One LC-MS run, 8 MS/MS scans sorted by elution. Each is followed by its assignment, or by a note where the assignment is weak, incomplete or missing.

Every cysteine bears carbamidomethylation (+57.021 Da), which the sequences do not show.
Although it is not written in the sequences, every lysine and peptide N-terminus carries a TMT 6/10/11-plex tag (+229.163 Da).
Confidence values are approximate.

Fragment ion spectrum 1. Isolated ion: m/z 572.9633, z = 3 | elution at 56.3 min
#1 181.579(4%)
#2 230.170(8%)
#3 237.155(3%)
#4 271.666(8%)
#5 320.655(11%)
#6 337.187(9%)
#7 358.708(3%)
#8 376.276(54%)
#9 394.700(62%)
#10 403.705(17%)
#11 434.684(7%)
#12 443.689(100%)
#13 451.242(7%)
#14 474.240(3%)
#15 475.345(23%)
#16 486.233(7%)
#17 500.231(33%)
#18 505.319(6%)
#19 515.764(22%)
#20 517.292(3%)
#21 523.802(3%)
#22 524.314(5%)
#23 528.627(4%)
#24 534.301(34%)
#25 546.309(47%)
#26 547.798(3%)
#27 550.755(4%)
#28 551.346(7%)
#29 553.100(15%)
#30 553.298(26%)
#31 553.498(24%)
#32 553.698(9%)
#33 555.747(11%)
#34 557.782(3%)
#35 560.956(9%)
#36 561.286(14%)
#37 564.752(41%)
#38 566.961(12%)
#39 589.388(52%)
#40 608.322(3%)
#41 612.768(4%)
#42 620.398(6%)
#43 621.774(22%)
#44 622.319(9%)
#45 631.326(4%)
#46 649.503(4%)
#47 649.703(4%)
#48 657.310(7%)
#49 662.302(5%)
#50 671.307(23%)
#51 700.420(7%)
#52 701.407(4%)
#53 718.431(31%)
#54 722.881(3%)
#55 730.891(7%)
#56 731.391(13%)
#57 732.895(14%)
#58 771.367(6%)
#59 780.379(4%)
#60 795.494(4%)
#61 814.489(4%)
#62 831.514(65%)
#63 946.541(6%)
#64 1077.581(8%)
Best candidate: SRS[+79.9663]MDLENVK
Posterior probability: 55%
Not ruled out: S[+79.9663]RSMDLENVK (45%)
Same sequence; the site is what is uncertain.
Protein match: Calpain (PF3D7_1362400, A0A5K1K8Q4)
Assignments, taking the likeliest candidate:
| m/z | ion |
|---|---|
| 376.276 | y1 |
| 475.345 | y2 |
| 589.388 | y3 |
| 718.431 | y4 |
| 831.514 | y5 |
| 946.541 | y6 |
| 1077.581 | y7 |
| 237.155 | b2 2+ |
| 320.655 | b3 2+ |
| 443.689 | b5 2+ |
| 500.231 | b6 2+ |
| 564.752 | b7 2+ |
| 621.774 | b8 2+ |
| 671.307 | b9 2+ |
| 700.420 | y4-H2O |
| 701.407 | y4-NH3 |
| 814.489 | y5-NH3 |
| 271.666 | b3-H3PO4 2+ |
| 337.187 | b4-H3PO4 2+ |
| 394.700 | b5-H3PO4 2+ |
| 434.684 | b5-H2O 2+ |
| 451.242 | b6-H3PO4 2+ |
| 515.764 | b7-H3PO4 2+ |
| 555.747 | b7-H2O 2+ |
| 612.768 | b8-H2O 2+ |
| 622.319 | b9-H3PO4 2+ |
| 662.302 | b9-H2O 2+ |
| 566.961 | prec-H2O 3+ |
| 230.170 | cleaved tag |

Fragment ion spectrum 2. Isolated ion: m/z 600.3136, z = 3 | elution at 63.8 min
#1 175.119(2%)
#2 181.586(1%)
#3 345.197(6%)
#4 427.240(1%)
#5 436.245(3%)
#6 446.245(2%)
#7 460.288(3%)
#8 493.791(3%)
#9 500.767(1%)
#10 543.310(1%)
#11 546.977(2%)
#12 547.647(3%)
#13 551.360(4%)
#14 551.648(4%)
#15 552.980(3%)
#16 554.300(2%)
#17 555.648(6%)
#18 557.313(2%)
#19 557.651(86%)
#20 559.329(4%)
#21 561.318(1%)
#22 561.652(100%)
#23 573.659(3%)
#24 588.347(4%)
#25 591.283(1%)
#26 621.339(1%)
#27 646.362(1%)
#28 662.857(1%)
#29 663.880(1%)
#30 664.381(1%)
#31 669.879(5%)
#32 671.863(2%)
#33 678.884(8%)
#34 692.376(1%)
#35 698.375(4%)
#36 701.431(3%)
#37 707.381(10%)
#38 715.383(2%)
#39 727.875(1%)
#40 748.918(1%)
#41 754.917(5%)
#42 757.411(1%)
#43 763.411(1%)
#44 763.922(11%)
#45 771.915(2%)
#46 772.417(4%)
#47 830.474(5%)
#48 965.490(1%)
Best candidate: DTLSS[+79.9663]REIQTAIR
Posterior probability: 90%
Not ruled out: DTLS[+79.9663]SREIQTAIR (5%)
Same sequence; the site is what is uncertain.
Molecular formula: C69[13C]4H129N21[15N]O28P; Monoisotopic mass: 1797.9189 Da; Error: +0.0 ppm; Bonds covered: 10 of 12; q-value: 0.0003; Protein match: Histone H2B (PF3D7_1105100, Q8IIV1); Stretches of unproven order: T10-I12
Assignments, taking the likeliest candidate:
| m/z | ion |
|---|---|
| 175.119 | y1 |
| 460.288 | y4 |
| 588.347 | y5 |
| 701.431 | y6 |
| 830.474 | y7 |
| 493.791 | y8 2+ |
| 727.875 | y12 2+ |
| 345.197 | b1 |
| 446.245 | b2 |
| 559.329 | b3 |
| 646.362 | b4 |
| 678.884 | y12-H3PO4 2+ |
| 715.383 | b5-H3PO4 |
| 436.245 | b6-H3PO4 2+ |
| 500.767 | b7-H3PO4 2+ |
| 557.313 | b8-H3PO4 2+ |
| 621.339 | b9-H3PO4 2+ |
| 671.863 | b10-H3PO4 2+ |
| 707.381 | b11-H3PO4 2+ |
| 763.922 | b12-H3PO4 2+ |

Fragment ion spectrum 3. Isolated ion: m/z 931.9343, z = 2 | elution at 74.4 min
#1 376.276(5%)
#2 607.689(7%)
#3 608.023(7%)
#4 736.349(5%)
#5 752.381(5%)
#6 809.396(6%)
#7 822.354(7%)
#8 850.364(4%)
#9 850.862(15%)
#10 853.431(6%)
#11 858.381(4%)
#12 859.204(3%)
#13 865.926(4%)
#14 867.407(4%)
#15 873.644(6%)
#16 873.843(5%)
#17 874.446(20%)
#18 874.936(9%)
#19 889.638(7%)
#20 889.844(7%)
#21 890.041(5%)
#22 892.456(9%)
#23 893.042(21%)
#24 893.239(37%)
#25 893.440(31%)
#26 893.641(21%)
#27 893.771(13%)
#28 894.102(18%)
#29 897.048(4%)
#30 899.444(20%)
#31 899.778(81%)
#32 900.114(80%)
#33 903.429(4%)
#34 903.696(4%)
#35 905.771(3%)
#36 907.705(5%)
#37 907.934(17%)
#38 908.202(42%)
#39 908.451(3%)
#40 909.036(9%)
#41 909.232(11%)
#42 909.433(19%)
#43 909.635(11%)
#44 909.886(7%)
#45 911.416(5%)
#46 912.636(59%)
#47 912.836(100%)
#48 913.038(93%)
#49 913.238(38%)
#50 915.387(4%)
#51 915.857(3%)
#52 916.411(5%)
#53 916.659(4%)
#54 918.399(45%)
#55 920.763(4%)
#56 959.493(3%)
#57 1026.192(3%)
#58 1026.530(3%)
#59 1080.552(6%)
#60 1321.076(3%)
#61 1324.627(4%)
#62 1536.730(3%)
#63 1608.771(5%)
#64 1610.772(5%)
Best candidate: GSYTENES[+79.9663]FYK
Posterior probability: 40%
Not ruled out: GSYT[+79.9663]ENESFYK (15%); something else (45%)
Same sequence; the site is what is uncertain.
Assignments, taking the likeliest candidate:
| m/z | ion |
|---|---|
| 376.276 | y1 |

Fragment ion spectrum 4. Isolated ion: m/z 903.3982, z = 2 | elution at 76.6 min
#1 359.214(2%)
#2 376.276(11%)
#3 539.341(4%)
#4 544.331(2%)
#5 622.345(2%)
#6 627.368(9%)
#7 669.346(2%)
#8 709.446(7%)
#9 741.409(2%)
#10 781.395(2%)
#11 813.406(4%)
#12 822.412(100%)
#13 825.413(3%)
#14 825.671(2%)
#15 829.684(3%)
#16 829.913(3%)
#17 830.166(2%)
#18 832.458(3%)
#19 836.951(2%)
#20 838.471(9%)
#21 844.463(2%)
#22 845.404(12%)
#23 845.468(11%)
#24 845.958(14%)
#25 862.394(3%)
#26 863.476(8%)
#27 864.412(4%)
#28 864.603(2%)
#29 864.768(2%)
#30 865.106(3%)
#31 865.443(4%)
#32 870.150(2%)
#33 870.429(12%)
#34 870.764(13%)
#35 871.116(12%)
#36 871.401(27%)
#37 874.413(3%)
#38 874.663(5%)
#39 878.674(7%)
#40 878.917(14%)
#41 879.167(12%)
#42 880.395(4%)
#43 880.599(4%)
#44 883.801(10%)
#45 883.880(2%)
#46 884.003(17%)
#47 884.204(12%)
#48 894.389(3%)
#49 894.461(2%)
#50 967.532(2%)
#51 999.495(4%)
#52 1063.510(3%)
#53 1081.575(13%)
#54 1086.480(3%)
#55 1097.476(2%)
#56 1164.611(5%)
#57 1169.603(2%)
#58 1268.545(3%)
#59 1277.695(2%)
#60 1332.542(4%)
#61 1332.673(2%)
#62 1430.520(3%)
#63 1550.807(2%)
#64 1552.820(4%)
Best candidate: EYFSNM[+15.9949]S[+79.9663]MDK
Posterior probability: 70%
Not ruled out: EYFS[+79.9663]NM[+15.9949]SMDK (20%)
Same sequence; the site is what is uncertain.
Protein match: HECT-type E3 ubiquitin transferase (PF3D7_0826100, Q8IB94)
Assignments, taking the likeliest candidate:
| m/z | ion |
|---|---|
| 376.276 | y1 |
| 622.345 | y3 |
| 359.214 | b1 |
| 669.346 | b3 |
| 870.429 | b5 |
| 1430.520 | b9 |
| 1086.480 | b7-H3PO4 |
| 1332.542 | b9-H3PO4 |
| 871.401 | prec-CH4SO 2+ |
| 894.389 | prec-H2O 2+ |

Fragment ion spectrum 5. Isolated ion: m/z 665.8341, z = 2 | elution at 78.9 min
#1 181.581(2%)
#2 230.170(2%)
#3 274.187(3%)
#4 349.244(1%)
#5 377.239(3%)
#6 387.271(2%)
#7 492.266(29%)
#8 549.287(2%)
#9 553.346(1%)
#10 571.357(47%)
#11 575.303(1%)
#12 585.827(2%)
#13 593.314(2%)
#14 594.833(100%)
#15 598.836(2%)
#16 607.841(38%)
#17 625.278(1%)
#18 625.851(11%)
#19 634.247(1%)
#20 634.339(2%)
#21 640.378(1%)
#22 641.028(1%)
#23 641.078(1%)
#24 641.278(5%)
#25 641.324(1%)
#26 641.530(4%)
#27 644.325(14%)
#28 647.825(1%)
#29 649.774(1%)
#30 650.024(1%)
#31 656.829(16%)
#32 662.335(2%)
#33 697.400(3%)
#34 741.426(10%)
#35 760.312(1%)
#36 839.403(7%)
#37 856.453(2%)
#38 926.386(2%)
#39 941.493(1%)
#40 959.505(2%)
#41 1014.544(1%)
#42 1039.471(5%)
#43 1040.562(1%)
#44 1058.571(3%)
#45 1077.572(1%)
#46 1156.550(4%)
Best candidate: FDTS[+79.9663]PSIVR
Posterior probability: 99%
Not ruled out: none found
Molecular formula: C53[13C]4H93N13[15N]O20P; Monoisotopic mass: 1329.6533 Da; Error: +0.3 ppm; Bonds covered: 7 of 8; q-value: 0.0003; Protein match: Serine/arginine-rich splicing factor 12 (PF3D7_0503300, Q8I468); Stretches of unproven order: P5-S6
Assignments:
| m/z | ion |
|---|---|
| 274.187 | y2 |
| 387.271 | y3 |
| 571.357 | y5 |
| 839.403 | y7 |
| 377.239 | b1 |
| 492.266 | b2 |
| 593.314 | b3 |
| 760.312 | b4 |
| 1156.550 | b8 |
| 553.346 | y5-H2O |
| 640.378 | y6-H3PO4 |
| 741.426 | y7-H3PO4 |
| 856.453 | y8-H3PO4 |
| 575.303 | b3-H2O |
| 662.335 | b4-H3PO4 |
| 926.386 | b6-H2O |
| 959.505 | b7-H3PO4 |
| 1039.471 | b7-H2O |
| 1058.571 | b8-H3PO4 |
| 349.244 | a1 |
| 656.829 | prec-H2O 2+ |
| 230.170 | cleaved tag |

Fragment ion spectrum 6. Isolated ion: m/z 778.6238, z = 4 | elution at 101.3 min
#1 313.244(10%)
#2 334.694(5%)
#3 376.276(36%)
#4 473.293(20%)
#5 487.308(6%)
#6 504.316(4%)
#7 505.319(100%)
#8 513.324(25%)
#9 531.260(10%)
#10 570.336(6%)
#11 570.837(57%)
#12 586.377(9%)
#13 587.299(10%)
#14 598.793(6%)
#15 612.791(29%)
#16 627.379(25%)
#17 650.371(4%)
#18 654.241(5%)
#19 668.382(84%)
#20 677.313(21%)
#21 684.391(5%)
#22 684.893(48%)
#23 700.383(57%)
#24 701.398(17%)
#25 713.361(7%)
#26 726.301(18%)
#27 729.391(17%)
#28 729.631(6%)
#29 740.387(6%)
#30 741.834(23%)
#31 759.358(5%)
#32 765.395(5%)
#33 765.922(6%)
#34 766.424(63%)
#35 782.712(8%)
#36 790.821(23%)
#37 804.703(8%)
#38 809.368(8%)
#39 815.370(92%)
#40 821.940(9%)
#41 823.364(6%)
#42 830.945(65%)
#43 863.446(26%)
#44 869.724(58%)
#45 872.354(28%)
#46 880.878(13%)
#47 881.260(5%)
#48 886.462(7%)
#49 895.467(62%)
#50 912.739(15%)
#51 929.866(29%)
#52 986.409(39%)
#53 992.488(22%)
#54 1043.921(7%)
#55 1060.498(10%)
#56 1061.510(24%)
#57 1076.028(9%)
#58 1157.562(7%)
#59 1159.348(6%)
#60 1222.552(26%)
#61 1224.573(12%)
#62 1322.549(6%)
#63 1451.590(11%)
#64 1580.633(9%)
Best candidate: NENIYES[+79.9663]YEEYDIDKYEK
Posterior probability: 99%
Not ruled out: none found
Molecular formula: C128[13C]12H207N25[15N]3O49P; Monoisotopic mass: 3110.4618 Da; Error: +1.4 ppm; Bonds covered: 14 of 17; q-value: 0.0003; Protein match: Uncharacterized protein (PF3D7_0308300, O77324); Stretches of unproven order: N1-N3, S7-Y8
Assignments:
| m/z | ion |
|---|---|
| 376.276 | y1 |
| 505.319 | y2 |
| 668.382 | y3 |
| 334.694 | y3 2+ |
| 513.324 | y4 2+ |
| 570.837 | y5 2+ |
| 627.379 | y6 2+ |
| 684.893 | y7 2+ |
| 766.424 | y8 2+ |
| 830.945 | y9 2+ |
| 895.467 | y10 2+ |
| 1060.498 | y12 2+ |
| 804.703 | y14 3+ |
| 587.299 | b3 |
| 700.383 | b4 |
| 863.446 | b5 |
| 992.488 | b6 |
| 1322.549 | b8 |
| 1451.590 | b9 |
| 1580.633 | b10 |
| 1222.552 | b15 2+ |
| 487.308 | y2-H2O |
| 650.371 | y3-H2O |
| 504.316 | y4-H2O 2+ |
| 821.940 | y9-H2O 2+ |
| 886.462 | y10-H2O 2+ |
| 1076.028 | y13-H3PO4 2+ |
| 1157.562 | y14-H3PO4 2+ |
| 1061.510 | b7-H3PO4 |
| 1224.573 | b8-H3PO4 |
| 473.293 | DK internal |
| 586.377 | IDK internal |
| 765.395 | DKYE internal |

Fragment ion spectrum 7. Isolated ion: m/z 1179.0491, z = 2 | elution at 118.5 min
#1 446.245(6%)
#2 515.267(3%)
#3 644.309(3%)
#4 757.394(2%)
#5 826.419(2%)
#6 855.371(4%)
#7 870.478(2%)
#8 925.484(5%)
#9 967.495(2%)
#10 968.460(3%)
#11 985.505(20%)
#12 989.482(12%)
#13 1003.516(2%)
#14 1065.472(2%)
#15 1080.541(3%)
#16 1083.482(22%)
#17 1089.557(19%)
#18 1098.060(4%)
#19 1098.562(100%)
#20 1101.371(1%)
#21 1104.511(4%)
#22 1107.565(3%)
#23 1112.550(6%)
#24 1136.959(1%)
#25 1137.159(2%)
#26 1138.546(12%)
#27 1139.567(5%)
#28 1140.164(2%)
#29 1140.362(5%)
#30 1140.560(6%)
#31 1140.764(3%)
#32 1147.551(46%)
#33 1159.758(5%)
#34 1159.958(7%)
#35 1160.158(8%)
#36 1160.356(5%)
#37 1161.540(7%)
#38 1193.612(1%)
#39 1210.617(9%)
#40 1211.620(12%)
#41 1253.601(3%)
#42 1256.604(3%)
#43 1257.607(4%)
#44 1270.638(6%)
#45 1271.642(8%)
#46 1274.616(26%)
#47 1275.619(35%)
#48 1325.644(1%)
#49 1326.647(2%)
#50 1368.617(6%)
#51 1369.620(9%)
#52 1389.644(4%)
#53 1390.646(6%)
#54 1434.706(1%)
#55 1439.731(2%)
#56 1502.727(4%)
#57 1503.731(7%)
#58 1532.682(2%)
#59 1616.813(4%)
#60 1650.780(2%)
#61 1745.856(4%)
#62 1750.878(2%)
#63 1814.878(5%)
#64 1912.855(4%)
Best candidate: TDS[+79.9663]EILDGLDYSEM[+15.9949]SK
Posterior probability: 98%
Not ruled out: none found
Molecular formula: C91[13C]8H160N19[15N]2O40PS; Monoisotopic mass: 2356.0799 Da; Error: +1.6 ppm; Bonds covered: 7 of 15; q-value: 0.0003; Protein match: cAMP-dependent protein kinase regulatory subunit (PF3D7_1223100, Q7KQK0); Stretches of unproven order: T1-D2, S3-I5, G8-L9, S12-K16
Assignments:
| m/z | ion |
|---|---|
| 826.419 | y5 |
| 989.482 | y6 |
| 1104.511 | y7 |
| 1274.616 | y9 |
| 1389.644 | y10 |
| 1502.727 | y11 |
| 446.245 | b2 |
| 855.371 | b5 |
| 968.460 | b6 |
| 1083.482 | b7 |
| 1368.617 | b10 |
| 925.484 | y6-CH4SO |
| 1210.617 | y9-CH4SO |
| 1256.604 | y9-H2O |
| 1325.644 | y10-CH4SO |
| 515.267 | b3-H3PO4 |
| 644.309 | b4-H3PO4 |
| 757.394 | b5-H3PO4 |
| 870.478 | b6-H3PO4 |
| 985.505 | b7-H3PO4 |
| 1065.472 | b7-H2O |
| 1270.638 | b10-H3PO4 |
| 1211.620 | y9-CH4SO 13C |
| 1257.607 | y9-H2O 13C |
| 1271.642 | b10-H3PO4 13C |
| 1275.619 | y9 13C |
| 1326.647 | y10-CH4SO 13C |
| 1369.620 | b10 13C |
| 1390.646 | y10 13C |

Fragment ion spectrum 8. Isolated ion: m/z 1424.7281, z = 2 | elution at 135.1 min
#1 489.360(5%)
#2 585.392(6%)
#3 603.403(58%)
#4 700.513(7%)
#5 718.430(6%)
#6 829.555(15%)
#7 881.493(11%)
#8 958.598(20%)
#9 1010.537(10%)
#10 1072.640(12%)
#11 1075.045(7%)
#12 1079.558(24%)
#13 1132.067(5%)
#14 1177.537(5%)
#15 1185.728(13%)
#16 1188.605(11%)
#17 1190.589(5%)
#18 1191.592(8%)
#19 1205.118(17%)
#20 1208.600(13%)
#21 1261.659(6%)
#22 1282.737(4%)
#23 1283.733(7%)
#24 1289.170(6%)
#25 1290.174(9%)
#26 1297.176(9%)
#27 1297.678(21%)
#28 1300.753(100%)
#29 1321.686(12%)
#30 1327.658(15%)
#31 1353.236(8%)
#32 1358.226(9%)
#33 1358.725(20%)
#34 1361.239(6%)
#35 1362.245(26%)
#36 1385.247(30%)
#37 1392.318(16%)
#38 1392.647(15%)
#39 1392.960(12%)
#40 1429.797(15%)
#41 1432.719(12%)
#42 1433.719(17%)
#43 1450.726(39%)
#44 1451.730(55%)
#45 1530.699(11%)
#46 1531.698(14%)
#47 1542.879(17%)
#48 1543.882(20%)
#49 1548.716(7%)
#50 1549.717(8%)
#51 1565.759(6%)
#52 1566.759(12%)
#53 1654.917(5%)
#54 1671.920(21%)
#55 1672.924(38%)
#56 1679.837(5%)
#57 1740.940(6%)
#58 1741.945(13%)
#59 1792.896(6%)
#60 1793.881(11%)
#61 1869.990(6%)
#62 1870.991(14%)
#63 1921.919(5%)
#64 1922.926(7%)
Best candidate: IKEENIDEIES[+79.9663]EYDNIK
Posterior probability: 99%
Not ruled out: none found
Molecular formula: C113[13C]12H202N24[15N]3O45P; Monoisotopic mass: 2847.4399 Da; Error: +0.6 ppm; Bonds covered: 14 of 16; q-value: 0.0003; Protein match: Myosin E, putative (PF3D7_0613900, C6KSY1); Stretches of unproven order: I1-K2, I16-K17
Assignments:
| m/z | ion |
|---|---|
| 489.360 | y2 |
| 603.403 | y3 |
| 718.430 | y4 |
| 881.493 | y5 |
| 1010.537 | y6 |
| 1177.537 | y7 |
| 1548.716 | y10 |
| 700.513 | b2 |
| 829.555 | b3 |
| 958.598 | b4 |
| 1072.640 | b5 |
| 1185.728 | b6 |
| 1300.753 | b7 |
| 1429.797 | b8 |
| 1542.879 | b9 |
| 1671.920 | b10 |
| 585.392 | y3-H2O |
| 1079.558 | y7-H3PO4 |
| 1208.600 | y8-H3PO4 |
| 1321.686 | y9-H3PO4 |
| 1450.726 | y10-H3PO4 |
| 1530.699 | y10-H2O |
| 1565.759 | y11-H3PO4 |
| 1792.896 | y13-H3PO4 |
| 1921.919 | y14-H3PO4 |
| 1282.737 | b7-H2O |
| 1283.733 | b7-NH3 |
| 1740.940 | b11-H3PO4 |
| 1869.990 | b12-H3PO4 |
| 1451.730 | y10-H3PO4 13C |
| 1531.698 | y10-H2O 13C |
| 1543.882 | b9 13C |
| 1549.717 | y10 13C |
| 1672.924 | b10 13C |
| 1741.945 | b11-H3PO4 13C |
| 1922.926 | y14-H3PO4 13C |

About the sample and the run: The sample was obtained from Plasmodium falciparum 3D7. Sample conditions: strain: 3D7 DiCre PP7-HA:loxP; material: schizonts (saponin-lysed parasite pellet); medium: RPMI 1640 with Albumax II in human erythrocytes; extract: SMOAC phosphopeptide enrichment, basic reversed-phase fractionation; tmt channels: vehicle (DMSO) vs rapamycin-induced PP7 disruption, 5 each; fraction: fraction 4. Proteins were subjected to digestion with trypsin. Instrument: Orbitrap Eclipse, CID.